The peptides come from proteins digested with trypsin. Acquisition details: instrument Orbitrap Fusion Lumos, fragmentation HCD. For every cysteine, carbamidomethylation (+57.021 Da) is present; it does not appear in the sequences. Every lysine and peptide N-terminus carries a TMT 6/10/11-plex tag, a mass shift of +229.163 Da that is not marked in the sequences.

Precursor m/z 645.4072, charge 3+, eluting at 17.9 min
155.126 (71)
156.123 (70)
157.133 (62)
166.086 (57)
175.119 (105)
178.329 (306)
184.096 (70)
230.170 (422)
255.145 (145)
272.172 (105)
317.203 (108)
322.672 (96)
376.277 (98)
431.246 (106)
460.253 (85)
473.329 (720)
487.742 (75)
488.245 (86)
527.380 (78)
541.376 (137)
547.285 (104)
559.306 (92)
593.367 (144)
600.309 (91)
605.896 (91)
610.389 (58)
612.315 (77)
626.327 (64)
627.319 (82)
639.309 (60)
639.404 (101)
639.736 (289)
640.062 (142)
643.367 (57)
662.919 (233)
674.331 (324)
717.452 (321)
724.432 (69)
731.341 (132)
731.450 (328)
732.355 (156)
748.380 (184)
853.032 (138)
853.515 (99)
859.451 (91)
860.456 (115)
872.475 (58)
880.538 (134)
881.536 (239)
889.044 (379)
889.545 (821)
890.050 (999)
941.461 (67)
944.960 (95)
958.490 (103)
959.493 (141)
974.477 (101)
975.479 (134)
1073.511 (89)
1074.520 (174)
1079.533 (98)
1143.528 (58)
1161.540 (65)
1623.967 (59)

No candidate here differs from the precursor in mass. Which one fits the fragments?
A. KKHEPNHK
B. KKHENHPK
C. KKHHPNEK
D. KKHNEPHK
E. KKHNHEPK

Result: B, KKHENHPK. Tally of matched b and y ions: 4 for A, 8 for B, 2 for C, 4 for D and 4 for E.

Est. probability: 99%
Peak labels:
* 230.170 = intact tag
* 376.277 = y1
* 473.329 = y2
* 541.376 = b3 2+
* 593.367 = y3-NH3
* 605.896 = b4 2+
* 610.389 = y3
* 639.404 = p-H2O 3+
* 639.736 = p-NH3 3+
* 662.919 = b5 2+
* 724.432 = y4
* 731.450 = b6 2+